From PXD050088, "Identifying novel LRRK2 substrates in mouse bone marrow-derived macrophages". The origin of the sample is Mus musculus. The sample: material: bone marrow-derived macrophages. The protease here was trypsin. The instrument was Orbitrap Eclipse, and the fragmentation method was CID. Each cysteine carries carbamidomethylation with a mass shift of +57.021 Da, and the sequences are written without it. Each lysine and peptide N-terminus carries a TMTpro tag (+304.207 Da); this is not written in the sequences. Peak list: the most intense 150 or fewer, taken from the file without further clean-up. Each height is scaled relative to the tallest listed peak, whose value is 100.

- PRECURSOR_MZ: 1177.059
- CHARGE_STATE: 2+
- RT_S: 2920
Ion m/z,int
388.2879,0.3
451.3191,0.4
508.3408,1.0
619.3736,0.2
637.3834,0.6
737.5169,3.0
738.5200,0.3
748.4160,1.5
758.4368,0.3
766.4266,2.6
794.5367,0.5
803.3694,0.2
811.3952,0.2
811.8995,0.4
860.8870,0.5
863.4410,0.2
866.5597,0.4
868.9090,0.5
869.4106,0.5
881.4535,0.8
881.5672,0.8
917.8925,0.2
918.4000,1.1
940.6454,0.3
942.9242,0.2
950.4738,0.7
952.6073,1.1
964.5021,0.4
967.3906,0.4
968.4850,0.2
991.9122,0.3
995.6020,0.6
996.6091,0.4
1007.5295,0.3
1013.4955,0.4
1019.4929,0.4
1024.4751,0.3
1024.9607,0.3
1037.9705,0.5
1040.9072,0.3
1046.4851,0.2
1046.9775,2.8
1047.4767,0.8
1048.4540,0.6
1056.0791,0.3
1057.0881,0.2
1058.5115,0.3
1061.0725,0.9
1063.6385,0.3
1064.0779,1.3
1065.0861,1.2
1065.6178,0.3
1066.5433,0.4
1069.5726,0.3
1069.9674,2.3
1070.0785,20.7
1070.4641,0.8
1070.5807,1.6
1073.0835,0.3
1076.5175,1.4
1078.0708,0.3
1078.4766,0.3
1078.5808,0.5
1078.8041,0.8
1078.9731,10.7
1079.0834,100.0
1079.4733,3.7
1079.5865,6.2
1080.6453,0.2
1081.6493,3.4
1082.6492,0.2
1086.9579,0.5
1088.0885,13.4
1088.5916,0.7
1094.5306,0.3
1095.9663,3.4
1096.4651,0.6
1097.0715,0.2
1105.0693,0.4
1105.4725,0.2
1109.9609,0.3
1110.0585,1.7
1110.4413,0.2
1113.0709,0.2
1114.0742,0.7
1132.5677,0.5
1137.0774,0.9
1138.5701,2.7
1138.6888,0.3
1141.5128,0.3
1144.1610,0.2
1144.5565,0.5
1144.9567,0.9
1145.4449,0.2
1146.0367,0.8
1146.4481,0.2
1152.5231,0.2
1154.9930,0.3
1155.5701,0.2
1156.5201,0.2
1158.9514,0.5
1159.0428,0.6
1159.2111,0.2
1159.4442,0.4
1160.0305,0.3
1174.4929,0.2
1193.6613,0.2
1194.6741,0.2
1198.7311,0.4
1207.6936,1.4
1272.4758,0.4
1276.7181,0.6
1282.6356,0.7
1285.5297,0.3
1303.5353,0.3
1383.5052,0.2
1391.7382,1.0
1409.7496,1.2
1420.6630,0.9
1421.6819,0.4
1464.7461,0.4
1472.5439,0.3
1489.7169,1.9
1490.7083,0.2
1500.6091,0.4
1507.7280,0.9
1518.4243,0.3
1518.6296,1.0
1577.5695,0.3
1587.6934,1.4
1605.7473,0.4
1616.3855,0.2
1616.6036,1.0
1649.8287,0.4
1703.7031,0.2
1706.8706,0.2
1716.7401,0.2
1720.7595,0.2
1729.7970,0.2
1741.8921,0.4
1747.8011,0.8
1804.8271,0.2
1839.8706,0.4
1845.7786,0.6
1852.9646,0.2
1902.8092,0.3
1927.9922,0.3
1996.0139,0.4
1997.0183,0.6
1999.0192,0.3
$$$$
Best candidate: KGSAEGS[Phospho]S[Phospho]DEEGK
Confidence: fairly confident, 90%
Could also be: nothing close
PTMs: phosphorylation on S7 and phosphorylation on S8; Source protein: Hepatoma-derived growth factor (Hdgf, P51859); Organism: Mus musculus; Precursor neutral mass: 2352.103 Da; Stretches of unproven order: G6-S7
Fragment annotation: 451.3191: y1, 508.3408: y2, 619.3736: y3-H2O, 637.3834: y3, 737.5169: b1, 738.5200: b1 iso1, 748.4160: y4-H2O, 766.4266: y4, 794.5367: b2, 863.4410: y5-H2O, 881.4535: y5, 881.5672: b3, 950.4738: y6-H3PO4, 952.6073: b4, 1048.4540: y6, 1063.6385: b5-H2O, 1081.6493: b5, 1082.6492: b5 iso1, 1174.4929: y8-H3PO4, 1207.6936: b7-H3PO4, 1272.4758: y8, 1303.5353: y9-H3PO4, 1383.5052: y9-H2O, 1472.5439: y10, 1489.7169: b9-H3PO4, 1490.7083: b9-H3PO4 iso1, 1518.6296: y12-H3PO4, 1587.6934: b9, 1616.6036: y12, 1716.7401: b10, 1747.8011: b11-H3PO4, 1804.8271: b12-H3PO4, 1845.7786: b11, 1902.8092: b12